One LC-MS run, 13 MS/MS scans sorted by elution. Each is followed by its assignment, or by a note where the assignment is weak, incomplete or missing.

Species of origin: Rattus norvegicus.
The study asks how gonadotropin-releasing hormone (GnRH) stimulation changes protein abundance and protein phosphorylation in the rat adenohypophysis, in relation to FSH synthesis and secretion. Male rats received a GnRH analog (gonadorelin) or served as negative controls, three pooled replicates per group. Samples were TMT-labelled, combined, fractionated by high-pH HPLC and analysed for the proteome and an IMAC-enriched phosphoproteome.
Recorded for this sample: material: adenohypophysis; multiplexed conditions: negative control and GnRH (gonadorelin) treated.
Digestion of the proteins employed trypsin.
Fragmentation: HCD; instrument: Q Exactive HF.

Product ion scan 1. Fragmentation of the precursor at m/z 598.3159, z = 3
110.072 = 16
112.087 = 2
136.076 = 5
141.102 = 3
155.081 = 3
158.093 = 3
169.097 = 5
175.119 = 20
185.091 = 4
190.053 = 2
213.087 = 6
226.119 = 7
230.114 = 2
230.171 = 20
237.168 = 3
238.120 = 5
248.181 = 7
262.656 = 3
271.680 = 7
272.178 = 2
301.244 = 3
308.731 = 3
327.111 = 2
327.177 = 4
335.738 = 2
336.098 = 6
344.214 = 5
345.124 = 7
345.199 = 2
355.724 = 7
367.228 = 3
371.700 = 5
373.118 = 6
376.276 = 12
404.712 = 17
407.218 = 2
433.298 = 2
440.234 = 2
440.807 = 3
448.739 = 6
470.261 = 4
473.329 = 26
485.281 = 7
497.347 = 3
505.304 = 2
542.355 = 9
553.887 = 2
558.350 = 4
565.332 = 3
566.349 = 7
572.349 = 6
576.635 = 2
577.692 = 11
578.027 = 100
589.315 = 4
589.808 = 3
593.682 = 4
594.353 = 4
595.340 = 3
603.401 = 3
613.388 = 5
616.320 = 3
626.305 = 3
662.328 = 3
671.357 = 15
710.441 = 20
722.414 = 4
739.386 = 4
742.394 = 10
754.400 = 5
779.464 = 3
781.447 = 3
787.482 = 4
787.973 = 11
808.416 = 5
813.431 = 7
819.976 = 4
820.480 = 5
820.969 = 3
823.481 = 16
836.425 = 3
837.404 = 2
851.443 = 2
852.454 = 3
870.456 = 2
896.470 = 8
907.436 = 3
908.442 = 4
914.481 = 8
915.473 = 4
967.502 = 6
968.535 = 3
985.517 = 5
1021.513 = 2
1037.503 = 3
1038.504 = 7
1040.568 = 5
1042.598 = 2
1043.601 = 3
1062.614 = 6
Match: [+229.1629]-NPTEAATAPAS[+79.9663]PK[+229.1629] (prob. 0.99)
Peak annotations:
y_2	473.329
y_5-H3PO4	710.441
intact tag	230.171
y_5++	404.712
b_4	671.357
y_1	376.276
b_5	742.394
y_3-H3PO4	542.355
b_7-H2O	896.470
b_7	914.481
y_5-H3PO4++	355.724
b_6	813.431
y_3-H3PO4++	271.680
b_8-H2O	967.502
int PAS[+79.9663]	336.098
b_8	985.517
b_1	344.214
y_5	808.416
y_4-H3PO4	613.388
y_2++	237.168
y_6++	440.234

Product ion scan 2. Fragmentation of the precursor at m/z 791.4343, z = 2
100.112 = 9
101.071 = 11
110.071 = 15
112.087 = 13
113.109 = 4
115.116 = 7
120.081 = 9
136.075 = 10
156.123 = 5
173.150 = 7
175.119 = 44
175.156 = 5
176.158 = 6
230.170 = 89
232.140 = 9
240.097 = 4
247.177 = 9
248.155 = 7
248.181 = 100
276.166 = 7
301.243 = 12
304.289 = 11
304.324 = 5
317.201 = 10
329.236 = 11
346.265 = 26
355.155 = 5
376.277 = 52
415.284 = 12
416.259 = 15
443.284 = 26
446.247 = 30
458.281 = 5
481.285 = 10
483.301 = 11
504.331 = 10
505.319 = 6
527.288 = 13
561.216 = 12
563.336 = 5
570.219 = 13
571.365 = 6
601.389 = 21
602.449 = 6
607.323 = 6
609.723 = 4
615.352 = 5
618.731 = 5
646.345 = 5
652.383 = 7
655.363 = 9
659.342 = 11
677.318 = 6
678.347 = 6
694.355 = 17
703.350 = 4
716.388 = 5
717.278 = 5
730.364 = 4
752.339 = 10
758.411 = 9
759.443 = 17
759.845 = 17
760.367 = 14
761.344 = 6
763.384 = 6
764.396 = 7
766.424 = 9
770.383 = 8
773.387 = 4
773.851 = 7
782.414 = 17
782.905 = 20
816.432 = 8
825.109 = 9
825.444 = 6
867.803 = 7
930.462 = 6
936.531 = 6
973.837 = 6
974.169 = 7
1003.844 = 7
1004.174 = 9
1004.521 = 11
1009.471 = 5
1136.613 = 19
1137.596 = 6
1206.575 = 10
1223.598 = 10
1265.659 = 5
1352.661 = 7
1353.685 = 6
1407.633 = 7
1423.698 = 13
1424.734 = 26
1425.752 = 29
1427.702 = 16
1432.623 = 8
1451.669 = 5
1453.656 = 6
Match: [+229.1629]-SGGNTGINFEK[+229.1629] (prob. 0.75) or something else (prob. 0.25)
Peak annotations:
intact tag	230.170
y_1	376.277
precursor-NH3++	782.905
precursor-H2O++	782.414
b_1	317.201
b_10	1206.575
y_4	766.424
F immonium	120.081
b_7	816.432
y_3	652.383
y_2	505.319
b_8	930.462
y_6	936.531
b_5	646.345
y_10	1265.659
b_6	703.350

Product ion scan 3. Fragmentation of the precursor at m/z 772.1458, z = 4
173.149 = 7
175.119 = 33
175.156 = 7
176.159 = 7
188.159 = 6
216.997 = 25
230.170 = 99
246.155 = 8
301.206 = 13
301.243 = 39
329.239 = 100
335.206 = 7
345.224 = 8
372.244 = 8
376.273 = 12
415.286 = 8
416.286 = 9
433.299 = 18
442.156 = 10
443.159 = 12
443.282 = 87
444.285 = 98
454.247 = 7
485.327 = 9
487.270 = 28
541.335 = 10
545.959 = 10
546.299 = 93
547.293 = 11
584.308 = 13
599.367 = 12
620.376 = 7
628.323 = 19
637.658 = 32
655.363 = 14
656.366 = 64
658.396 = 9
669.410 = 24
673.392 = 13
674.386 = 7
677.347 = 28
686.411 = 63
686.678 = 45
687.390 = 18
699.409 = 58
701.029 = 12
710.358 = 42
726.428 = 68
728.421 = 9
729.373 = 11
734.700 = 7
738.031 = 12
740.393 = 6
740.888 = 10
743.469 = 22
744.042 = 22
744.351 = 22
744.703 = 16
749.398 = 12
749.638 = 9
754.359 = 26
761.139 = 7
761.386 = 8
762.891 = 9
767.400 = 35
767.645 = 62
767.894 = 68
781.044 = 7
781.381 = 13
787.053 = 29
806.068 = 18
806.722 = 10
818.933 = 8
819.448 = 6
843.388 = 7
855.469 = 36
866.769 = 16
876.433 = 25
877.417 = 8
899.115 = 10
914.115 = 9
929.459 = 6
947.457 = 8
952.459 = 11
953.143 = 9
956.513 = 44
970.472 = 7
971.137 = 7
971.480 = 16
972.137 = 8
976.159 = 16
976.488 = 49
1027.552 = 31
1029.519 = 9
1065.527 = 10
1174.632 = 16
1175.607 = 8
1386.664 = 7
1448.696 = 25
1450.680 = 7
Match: [+229.1629]-C[+57.0215]C[+57.0215]K[+229.1629]AADK[+229.1629]DNC[+57.0215]FATEGPNLVAR at M+1 (prob. 0.65) or [+229.1629]-C[+57.0215]C[+57.0215]K[+229.1629]AADK[+229.1629]DN[+0.9840]C[+57.0215]FATEGPNLVAR (prob. 0.10) or something else (prob. 0.25)
Peak annotations for the first candidate:
intact tag	230.170
b_8+++	546.299
precursor-NH3++++ isotope	767.894
y_7	726.428
precursor-NH3++++	767.645
b_11+++	686.678
y_9	956.513
b_12+++	710.358
y_8	855.469
precursor-H2O++++	767.400
y_1	175.119
b_10+++	637.658
y_10	1027.552
b_14+++	787.053
b_17+++	876.433
y_13	1448.696
y_6	669.410
b_13+++	744.042
b_15+++	806.068
y_11	1174.632
b_9+++	584.308
y_20+++	899.115
b_18+++	914.115
b_11++	1029.519
b_10-NH3++	947.457
y_3	345.224
b_8++	818.933
y_2	246.155
y_6++	335.206
b_3++	454.247

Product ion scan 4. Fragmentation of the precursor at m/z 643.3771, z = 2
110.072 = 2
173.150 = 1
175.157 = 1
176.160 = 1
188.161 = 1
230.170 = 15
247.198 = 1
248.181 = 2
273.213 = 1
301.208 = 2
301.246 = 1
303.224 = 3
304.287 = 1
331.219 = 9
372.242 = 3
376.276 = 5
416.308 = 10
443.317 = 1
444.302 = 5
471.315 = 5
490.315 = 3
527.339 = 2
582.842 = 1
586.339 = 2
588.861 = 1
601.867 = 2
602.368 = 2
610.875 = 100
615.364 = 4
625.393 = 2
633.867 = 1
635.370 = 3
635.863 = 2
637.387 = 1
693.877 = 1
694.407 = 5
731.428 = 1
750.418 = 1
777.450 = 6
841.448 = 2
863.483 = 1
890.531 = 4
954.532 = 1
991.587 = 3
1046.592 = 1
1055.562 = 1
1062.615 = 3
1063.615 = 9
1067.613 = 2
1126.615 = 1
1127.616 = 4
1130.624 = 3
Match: [+229.1629]-TIM[+15.9949]GFNK[+229.1629] at M+1 (prob. 0.99)
Peak annotations:
precursor-CH4SO++	610.875
intact tag	230.170
a_2	416.308
b_1	331.219
y_5-CH4SO	777.450
b_2	444.302
y_1	376.276
y_4	694.407
y_6-CH4SO	890.531
a_1	303.224
y_2	490.315
y_5	841.448
b_3-CH4SO	527.339
precursor-H2O++	633.867
y_6	954.532
y_3	637.387
b_5-CH4SO	731.428

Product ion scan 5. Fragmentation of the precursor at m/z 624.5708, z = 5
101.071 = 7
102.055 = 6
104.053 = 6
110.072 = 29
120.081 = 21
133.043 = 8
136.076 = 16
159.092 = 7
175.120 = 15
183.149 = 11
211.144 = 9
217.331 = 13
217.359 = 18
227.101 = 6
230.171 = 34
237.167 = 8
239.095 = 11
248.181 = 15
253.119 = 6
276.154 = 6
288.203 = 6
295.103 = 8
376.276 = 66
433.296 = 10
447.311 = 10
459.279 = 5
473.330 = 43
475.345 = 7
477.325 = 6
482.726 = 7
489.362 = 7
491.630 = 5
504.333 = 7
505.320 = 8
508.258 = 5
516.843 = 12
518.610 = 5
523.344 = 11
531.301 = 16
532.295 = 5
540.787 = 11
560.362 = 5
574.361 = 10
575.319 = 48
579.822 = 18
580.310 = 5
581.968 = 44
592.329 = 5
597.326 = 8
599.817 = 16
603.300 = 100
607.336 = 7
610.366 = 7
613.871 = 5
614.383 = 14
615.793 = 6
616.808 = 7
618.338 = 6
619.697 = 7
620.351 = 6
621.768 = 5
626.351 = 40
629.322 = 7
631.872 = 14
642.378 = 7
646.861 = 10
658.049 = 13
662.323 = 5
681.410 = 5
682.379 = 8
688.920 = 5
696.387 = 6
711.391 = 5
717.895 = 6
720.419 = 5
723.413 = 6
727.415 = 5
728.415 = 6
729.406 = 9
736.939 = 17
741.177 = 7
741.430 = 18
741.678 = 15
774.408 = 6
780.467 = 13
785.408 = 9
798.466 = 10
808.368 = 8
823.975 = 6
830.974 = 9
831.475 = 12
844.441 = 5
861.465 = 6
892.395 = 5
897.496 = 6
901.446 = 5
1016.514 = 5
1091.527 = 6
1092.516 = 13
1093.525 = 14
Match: unknown

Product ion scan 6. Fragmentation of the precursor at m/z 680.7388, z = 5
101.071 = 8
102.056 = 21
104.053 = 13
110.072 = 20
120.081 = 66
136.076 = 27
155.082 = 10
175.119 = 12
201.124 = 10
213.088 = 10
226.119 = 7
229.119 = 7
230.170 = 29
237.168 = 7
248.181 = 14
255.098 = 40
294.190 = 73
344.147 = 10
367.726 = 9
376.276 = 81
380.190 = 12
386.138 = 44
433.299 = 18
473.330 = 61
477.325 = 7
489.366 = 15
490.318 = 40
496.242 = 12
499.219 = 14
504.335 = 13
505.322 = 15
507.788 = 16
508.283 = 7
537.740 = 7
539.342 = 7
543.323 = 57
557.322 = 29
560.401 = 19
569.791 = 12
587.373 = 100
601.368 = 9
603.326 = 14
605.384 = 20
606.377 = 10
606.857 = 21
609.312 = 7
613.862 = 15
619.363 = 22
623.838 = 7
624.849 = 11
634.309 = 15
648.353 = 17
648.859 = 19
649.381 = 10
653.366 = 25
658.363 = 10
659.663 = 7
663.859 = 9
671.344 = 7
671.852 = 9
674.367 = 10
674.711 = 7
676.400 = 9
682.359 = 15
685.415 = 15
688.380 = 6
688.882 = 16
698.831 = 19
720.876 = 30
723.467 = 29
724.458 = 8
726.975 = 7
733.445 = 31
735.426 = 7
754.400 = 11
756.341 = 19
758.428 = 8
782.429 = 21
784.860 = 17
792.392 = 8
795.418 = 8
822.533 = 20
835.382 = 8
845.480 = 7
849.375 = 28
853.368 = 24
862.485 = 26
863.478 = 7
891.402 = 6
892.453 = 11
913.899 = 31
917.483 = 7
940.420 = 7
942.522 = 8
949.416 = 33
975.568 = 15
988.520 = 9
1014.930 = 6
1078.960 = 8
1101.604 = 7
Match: [+229.1629]-GELEHSQQEEDGEEAM[+15.9949]AGPPQGLFPGGK[+229.1629] at M+1 (prob. 0.35) or [+229.1629]-GELEHSQQEEDGEEAMAGP[+15.9949]PQGLFPGGK[+229.1629] at M+1 (prob. 0.25) or [+229.1629]-GELEHSQQEEDGEEAMAGPP[+15.9949]QGLFPGGK[+229.1629] at M+1 (prob. 0.25)
Peak annotations for the first candidate:
y_4	587.373
y_1	376.276
y_4++	294.190
F immonium	120.081
y_3	490.318
b_15++	949.416
b_14++	913.899
intact tag	230.170
b_13++	849.375
E immonium	102.056
H immonium	110.072
b_11++	756.341
b_10++	698.831
y_2	433.299
b_12++	784.860
b_9++	634.309
y_10++	613.862
M immonium	104.053
int LEH	380.190
b_8++	569.791
b_4	658.363
y_5++	367.726
b_5	795.418
Q immonium	101.071
int AGP	226.119
b_15-H2O++	940.420

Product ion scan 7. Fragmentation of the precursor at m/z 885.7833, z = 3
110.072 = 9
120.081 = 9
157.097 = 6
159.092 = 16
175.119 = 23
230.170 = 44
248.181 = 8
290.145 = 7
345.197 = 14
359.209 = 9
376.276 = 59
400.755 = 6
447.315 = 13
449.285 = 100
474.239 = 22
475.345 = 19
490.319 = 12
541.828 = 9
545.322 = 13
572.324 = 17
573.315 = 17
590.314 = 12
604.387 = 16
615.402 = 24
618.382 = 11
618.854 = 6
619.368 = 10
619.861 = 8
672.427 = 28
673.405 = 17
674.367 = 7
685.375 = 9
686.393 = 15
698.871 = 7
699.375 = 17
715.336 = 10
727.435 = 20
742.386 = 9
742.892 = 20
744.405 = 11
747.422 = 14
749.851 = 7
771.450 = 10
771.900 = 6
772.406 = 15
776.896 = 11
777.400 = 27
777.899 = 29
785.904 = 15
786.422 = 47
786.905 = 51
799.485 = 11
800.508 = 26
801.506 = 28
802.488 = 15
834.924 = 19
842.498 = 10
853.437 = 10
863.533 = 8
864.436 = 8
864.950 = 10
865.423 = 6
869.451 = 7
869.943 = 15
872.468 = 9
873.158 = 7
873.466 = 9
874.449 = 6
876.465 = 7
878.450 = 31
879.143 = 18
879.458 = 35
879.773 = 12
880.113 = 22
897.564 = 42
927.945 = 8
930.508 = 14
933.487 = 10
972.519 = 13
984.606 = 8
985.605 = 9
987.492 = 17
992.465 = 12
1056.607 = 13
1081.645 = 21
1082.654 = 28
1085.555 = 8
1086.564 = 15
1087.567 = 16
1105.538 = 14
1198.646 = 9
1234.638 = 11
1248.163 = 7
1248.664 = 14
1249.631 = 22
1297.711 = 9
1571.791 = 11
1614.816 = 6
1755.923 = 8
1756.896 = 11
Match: [+229.1629]-DQVTAQDVFQDNIEEGPAAK[+229.1629], carrying a sodium ion in place of a proton (+21.982 Da) at an undetermined site (prob. 0.90)
Peak annotations:
y_1	376.276
intact tag	230.170
y_5	672.427
y_4	615.402
precursor-NH3+++	880.113
y_13++	834.924
b_7	987.492
b_3	572.324
b_8 isotope	1087.567
b_8	1086.564
y_7	930.508
b_1	345.197
y_2	447.315
precursor-H2O+++	879.773
b_5	744.405
b_6 isotope	873.466
F immonium	120.081
b_6	872.468

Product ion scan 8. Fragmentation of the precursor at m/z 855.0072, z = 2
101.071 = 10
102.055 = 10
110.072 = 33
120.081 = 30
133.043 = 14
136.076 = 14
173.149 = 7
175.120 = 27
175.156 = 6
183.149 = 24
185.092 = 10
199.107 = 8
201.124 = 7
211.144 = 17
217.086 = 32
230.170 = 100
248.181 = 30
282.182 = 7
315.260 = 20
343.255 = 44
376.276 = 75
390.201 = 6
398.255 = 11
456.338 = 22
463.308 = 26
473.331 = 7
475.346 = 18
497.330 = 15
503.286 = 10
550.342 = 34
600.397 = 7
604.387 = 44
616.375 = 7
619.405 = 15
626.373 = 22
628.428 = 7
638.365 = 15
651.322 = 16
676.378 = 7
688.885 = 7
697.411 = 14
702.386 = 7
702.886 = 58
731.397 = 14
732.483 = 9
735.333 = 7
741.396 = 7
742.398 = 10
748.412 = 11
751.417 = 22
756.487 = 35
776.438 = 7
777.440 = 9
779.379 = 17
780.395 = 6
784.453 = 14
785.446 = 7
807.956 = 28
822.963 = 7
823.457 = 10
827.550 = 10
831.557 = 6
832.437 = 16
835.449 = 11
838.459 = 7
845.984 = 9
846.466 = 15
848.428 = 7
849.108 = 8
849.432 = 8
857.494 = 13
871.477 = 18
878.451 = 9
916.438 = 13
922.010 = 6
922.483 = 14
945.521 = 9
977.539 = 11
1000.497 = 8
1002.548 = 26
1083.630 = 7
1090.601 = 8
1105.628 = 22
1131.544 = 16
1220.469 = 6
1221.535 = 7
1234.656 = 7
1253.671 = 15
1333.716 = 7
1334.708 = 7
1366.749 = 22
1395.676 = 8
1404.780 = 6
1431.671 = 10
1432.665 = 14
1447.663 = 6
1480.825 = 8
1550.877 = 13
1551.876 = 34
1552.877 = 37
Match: [+229.1629]-IIYIVHDEVK[+229.1629] with a sodium ion in place of a proton (+21.982 Da); the site is not settled (prob. 0.90)
Peak annotations:
intact tag	230.170
y_1	376.276
y_3	604.387
b_1	343.255
H immonium	110.072
b_2	456.338
b_7	1105.628
y_9	1366.749
a_1	315.260
y_2	475.346
b_3	619.405
y_8	1253.671
Y immonium	136.076
y_6	977.539
E immonium	102.055
b_4	732.483
precursor-H2O++	845.984
y_5	878.451
y_7	1090.601
y_4	741.396
b_9 isotope	1334.708
b_9	1333.716
b_8	1234.656
b_5	831.557

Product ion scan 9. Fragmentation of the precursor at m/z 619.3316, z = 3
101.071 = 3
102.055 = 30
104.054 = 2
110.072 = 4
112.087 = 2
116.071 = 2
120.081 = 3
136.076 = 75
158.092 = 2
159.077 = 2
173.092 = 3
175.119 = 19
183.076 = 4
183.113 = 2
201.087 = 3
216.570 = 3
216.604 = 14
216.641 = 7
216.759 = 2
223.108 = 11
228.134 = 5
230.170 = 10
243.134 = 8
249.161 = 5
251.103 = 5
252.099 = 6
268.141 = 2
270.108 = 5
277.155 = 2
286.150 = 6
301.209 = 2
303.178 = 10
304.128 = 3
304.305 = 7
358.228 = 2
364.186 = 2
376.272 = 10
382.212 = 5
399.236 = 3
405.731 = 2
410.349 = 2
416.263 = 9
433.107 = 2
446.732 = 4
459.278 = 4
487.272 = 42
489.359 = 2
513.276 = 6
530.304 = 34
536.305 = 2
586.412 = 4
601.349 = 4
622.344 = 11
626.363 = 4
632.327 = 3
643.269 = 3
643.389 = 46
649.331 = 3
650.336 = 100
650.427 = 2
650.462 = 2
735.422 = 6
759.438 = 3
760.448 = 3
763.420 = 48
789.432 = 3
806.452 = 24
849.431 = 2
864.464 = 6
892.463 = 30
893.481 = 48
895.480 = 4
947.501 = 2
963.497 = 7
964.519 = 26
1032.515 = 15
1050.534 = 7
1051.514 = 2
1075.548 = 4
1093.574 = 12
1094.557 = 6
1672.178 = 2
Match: [+229.1629]-AGEYLEASYLNLQR (prob. 0.99)
Peak annotations:
b_4	650.336
Y immonium	136.076
y_7	893.481
b_5	763.420
y_5	643.389
b_3	487.272
y_4	530.304
E immonium	102.055
b_6	892.463
y_8	964.519
y_6	806.452
y_1	175.119
b_8-H2O	1032.515
y_9	1093.574
a_4	622.344
int SY-CO	223.108
intact tag	230.170
y_2	303.178
y_3	416.263
int LE	243.134
b_8	1050.534
b_7	963.497
y_4-NH3	513.276
a_6	864.464
y_2-NH3	286.150
a_5	735.422
int LN	228.134
int YL-CO	249.161
int SY	251.103
int EA-H2O	183.076
y_9-H2O	1075.548
a_3	459.278
y_5-NH3	626.363
Q immonium	101.071
b_4-H2O	632.327
int EA-CO	173.092
y_6-NH3	789.432
y_3-NH3	399.236
int EA	201.087
b_2	358.228
b_1	301.209
int AS	159.077
int YL	277.155
y_8-NH3	947.501
y_1-NH3	158.092
R-NH3 immonium	112.087
int SYL	364.186

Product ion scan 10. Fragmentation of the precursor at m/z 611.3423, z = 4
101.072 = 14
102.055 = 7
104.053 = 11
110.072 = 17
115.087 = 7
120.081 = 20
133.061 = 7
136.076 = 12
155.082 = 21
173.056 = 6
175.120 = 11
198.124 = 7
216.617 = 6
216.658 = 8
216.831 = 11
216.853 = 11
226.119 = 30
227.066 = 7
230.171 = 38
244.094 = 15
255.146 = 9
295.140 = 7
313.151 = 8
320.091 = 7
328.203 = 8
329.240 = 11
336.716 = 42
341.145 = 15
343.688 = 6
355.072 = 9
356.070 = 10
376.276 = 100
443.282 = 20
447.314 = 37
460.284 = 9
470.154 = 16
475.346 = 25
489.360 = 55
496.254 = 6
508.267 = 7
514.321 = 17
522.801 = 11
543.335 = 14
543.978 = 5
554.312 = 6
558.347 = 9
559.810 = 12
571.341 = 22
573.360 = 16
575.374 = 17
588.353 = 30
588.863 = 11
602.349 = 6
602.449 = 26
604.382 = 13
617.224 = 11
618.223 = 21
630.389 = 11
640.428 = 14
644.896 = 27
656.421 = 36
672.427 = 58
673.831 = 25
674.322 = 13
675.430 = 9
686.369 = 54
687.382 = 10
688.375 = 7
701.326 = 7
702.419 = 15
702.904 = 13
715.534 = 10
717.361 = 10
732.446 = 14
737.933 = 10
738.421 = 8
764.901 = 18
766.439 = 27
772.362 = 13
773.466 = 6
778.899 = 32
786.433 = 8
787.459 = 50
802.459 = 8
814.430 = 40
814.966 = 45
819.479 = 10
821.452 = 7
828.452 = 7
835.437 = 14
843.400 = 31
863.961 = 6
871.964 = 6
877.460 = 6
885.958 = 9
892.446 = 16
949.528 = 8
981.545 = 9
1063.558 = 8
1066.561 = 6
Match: no confident match

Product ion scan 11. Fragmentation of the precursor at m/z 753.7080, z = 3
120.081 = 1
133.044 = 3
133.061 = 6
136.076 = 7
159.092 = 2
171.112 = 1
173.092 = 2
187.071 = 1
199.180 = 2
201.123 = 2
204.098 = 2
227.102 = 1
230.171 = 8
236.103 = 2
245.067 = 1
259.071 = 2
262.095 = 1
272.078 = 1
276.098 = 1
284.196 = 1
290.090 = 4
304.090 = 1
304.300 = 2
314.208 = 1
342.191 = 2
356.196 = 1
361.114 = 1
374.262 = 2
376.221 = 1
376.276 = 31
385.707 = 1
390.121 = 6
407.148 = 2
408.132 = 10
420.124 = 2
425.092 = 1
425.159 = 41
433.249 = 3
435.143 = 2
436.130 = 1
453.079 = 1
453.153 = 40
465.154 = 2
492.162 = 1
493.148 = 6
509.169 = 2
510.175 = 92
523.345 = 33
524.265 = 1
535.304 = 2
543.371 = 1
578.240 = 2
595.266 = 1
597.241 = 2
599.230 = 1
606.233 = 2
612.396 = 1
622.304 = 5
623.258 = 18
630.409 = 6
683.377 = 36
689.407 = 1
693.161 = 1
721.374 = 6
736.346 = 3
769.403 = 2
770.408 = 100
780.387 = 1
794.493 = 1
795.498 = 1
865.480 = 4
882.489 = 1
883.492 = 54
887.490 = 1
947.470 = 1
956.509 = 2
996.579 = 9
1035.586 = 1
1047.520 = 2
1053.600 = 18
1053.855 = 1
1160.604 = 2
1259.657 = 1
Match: [+229.1629]-LVTSPC[+57.0215]C[+57.0215]IVTSTYGWTAN (prob. 0.85) or something else (prob. 0.15)
Peak annotations:
intact tag	230.171
Y immonium	136.076
y_1	133.061
b_4	630.409
C(cam) immonium	133.044
W immonium	159.092
b_7	1047.520
b_8	1160.604
y_2	204.098
b_3	543.371
y_2-NH3	187.071
b_6	887.490
b_4-H2O	612.396
b_9	1259.657

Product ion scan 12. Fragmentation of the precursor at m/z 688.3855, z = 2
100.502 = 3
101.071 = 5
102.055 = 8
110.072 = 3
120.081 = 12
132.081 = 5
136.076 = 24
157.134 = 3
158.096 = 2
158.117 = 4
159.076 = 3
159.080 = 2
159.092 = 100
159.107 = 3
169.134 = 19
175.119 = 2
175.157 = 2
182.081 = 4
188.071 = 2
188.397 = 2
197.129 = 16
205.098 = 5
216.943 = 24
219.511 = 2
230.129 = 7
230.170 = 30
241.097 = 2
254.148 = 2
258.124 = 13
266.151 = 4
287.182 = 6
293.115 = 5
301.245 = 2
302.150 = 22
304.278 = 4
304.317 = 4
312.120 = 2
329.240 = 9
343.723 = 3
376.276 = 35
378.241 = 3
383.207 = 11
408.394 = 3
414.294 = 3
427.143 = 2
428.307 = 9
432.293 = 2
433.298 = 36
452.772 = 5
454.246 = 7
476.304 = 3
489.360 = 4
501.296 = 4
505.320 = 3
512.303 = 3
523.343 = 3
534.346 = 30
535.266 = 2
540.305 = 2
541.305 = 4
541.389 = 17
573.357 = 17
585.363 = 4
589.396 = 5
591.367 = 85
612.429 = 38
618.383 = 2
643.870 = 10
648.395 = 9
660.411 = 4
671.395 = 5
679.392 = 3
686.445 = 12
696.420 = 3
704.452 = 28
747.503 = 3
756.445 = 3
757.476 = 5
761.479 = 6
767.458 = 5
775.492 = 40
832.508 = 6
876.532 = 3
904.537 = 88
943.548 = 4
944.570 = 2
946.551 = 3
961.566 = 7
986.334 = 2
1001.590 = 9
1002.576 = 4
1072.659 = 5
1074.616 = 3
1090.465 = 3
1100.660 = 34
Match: [+229.1629]-VFTAIANQPW (prob. 0.75) or something else (prob. 0.25)
Peak annotations:
W immonium	159.092
intact tag	230.170
y_2	302.150
F immonium	120.081
b_1	329.240
b_4	648.395
b_6	832.508
b_5	761.479
y_1	205.098
Q immonium	101.071
b_7	946.551
b_2	476.304
b_8	1074.616
a_1	301.245

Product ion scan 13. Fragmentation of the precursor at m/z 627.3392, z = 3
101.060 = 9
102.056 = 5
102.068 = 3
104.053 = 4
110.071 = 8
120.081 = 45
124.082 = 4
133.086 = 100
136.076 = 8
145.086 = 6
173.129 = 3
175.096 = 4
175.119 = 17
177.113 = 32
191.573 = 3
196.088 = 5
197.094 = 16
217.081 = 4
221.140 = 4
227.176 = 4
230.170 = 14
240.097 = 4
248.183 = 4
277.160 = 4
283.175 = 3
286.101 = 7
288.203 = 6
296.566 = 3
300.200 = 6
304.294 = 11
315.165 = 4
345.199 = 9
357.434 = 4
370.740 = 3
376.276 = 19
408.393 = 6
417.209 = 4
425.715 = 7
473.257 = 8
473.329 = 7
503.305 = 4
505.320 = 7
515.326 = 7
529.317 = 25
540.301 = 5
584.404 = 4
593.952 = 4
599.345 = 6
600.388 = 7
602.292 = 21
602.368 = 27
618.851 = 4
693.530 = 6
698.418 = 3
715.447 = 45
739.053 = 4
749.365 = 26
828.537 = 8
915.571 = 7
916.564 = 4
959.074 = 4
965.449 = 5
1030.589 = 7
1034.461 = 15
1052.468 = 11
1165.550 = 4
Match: [+229.1629]-N[+0.9840]GAEFTDSLISNLLR (prob. 0.99)
Peak annotations:
y_6	715.447
F immonium	120.081
y_5	602.368
b_5	749.365
b_4	602.292
y_1	175.119
b_8-H2O	1034.461
intact tag	230.170
b_8	1052.468
b_1	345.199
y_7	828.537
b_3	473.257
y_4	515.326
y_9	1030.589
y_8	915.571
y_2	288.203
b_7	965.449
E immonium	102.056
b_9	1165.550
int ISN	315.165
y_6-NH3	698.418